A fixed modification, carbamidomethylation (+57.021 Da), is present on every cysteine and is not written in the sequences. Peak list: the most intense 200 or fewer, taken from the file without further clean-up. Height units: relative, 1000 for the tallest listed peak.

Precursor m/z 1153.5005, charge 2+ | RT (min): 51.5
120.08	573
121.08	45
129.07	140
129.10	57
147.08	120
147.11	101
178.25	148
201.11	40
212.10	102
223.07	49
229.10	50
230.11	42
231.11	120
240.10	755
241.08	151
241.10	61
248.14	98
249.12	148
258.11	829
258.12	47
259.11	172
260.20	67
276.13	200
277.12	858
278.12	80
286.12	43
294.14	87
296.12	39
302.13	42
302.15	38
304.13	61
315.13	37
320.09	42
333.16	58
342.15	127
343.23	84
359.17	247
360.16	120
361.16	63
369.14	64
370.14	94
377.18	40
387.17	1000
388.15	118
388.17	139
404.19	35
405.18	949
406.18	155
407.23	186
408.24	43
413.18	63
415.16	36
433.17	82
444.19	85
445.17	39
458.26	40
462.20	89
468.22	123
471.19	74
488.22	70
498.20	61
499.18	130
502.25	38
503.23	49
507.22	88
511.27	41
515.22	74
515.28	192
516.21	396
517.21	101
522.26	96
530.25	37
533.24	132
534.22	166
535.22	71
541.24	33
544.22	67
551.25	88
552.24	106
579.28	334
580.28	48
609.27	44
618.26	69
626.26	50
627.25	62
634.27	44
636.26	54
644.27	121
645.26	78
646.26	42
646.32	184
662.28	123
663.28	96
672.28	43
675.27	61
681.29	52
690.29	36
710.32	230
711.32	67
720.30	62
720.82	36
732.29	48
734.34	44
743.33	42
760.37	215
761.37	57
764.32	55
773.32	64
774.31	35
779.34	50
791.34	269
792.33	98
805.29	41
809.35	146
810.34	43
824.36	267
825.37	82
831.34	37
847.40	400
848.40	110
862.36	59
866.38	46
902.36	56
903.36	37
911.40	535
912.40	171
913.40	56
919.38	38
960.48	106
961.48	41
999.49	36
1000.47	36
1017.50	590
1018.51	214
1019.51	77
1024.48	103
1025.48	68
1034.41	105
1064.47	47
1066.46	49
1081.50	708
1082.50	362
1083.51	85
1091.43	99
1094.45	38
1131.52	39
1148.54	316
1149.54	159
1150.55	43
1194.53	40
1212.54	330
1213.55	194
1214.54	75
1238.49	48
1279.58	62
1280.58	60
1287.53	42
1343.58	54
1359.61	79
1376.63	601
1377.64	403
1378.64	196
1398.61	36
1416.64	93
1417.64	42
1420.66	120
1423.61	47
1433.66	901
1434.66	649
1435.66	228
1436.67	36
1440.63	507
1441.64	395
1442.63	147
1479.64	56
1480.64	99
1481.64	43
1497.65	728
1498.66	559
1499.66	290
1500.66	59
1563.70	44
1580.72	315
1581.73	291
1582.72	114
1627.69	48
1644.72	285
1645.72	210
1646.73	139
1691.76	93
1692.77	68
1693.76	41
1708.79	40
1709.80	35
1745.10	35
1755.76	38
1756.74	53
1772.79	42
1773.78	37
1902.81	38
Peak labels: 147.11: y1 +K; 260.20: y2 +I; 407.23: y3 +M(ox); 522.26: y4 +D; 579.28: y5 +G; 710.32: y6 +M; 824.36: y7 +N; 911.40: y8 +S; 1024.48: y9 +L; 1081.50: y10 +G; 1212.54: y11 +M; 1343.58: y12 +M; 1440.63: y13 +P; 720.82: y13(2+); 1497.65: y14 +G; 1644.72: y15 +F; 1772.79: y16 +Q; 258.11: b2 +EQ; 405.18: b3 +F; 534.22: b4 +E; 662.28: b5 +Q; 809.35: b6 +F; 129.10: y1-H2O; 343.23: y3-CH4SO; 458.26: y4-CH4SO; 515.28: y5-CH4SO; 646.32: y6-CH4SO; 760.37: y7-CH4SO; 847.40: y8-CH4SO; 960.48: y9-CH4SO; 1017.50: y10-CH4SO; 1064.47: y10-NH3; 1148.54: y11-CH4SO; 1194.53: y11-H2O; 1279.58: y12-CH4SO; 1376.63: y13-CH4SO; 1423.61: y13-NH3; 1433.66: y14-CH4SO; 1479.64: y14-H2O; 1480.64: y14-NH3; 1580.72: y15-CH4SO; 1627.69: y15-NH3; 1708.79: y16-CH4SO; 1755.76: y16-NH3; 240.10: b2-H2O; 241.08: b2-NH3; 387.17: b3-H2O; 388.15: b3-NH3; 516.21: b4-H2O; 644.27: b5-H2O; 791.34: b6-H2O; 230.11: a2; 377.18: a3; 201.11: PM-CO internal; 229.10: PM internal; 248.14: QF-CO internal; 249.12: FE-CO internal; 259.11: FE-H2O internal; 276.13: QF internal; 277.12: FE internal; 286.12: GPM internal; 302.15: FGP internal; 320.09: GDM(ox) internal; 333.16: QFG internal; 433.17: GDM(ox)I internal; 462.20: EQFG internal; 530.25: PMMGL internal; 533.24: QFEQ internal; 552.24: FEQF internal; 120.08: Imm-F; 121.08: Imm-F+i; 241.10: b2-H2O+i; 278.12: FE internal+i; 388.17: b3-H2O+i; 406.18: b3+i; 408.24: y3+i; 517.21: b4-H2O+i; 535.22: b4+i; 580.28: y5+i; 663.28: b5+i; 711.32: y6+i; 761.37: y7-CH4SO+i; 792.33: b6-H2O+i; 810.34: b6+i; 825.37: y7+i; 848.40: y8-CH4SO+i; 912.40: y8+i; 913.40: y8+2i; 961.48: y9-CH4SO+i; 1018.51: y10-CH4SO+i; 1019.51: y10-CH4SO+2i; 1025.48: y9+i; 1082.50: y10+i; 1083.51: y10+2i; 1149.54: y11-CH4SO+i; 1150.55: y11-CH4SO+2i; 1213.55: y11+i; 1214.54: y11+2i; 1280.58: y12-CH4SO+i; 1377.64: y13-CH4SO+i; 1378.64: y13-CH4SO+2i; 1434.66: y14-CH4SO+i; 1435.66: y14-CH4SO+2i; 1441.64: y13+i; 1442.63: y13+2i; 1481.64: y14-NH3+i; 1498.66: y14+i; 1499.66: y14+2i; 1500.66: y14+3i; 1581.73: y15-CH4SO+i; 1582.72: y15-CH4SO+2i; 1645.72: y15+i; 1646.73: y15+2i; 1709.80: y16-CH4SO+i
What it could be:
  EQFEQFGPMMGLSNMGDM(ox)IK - very strong, 99%
Formula: C98H152N24O32S4
Calculated monoisotopic mass: 2304.9887 Da
Intensity explained: 81%
Cleavages seen: 18 of 19
Order taken from the database: E1-Q2

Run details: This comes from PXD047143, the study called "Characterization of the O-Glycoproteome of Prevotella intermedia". Species of origin: Prevotella intermedia ATCC 25611 = DSM 20706. Conditions of this sample: strain: ATCC 25611. The digest was prepared with trypsin. Mass spectrometer used: Orbitrap Fusion Lumos.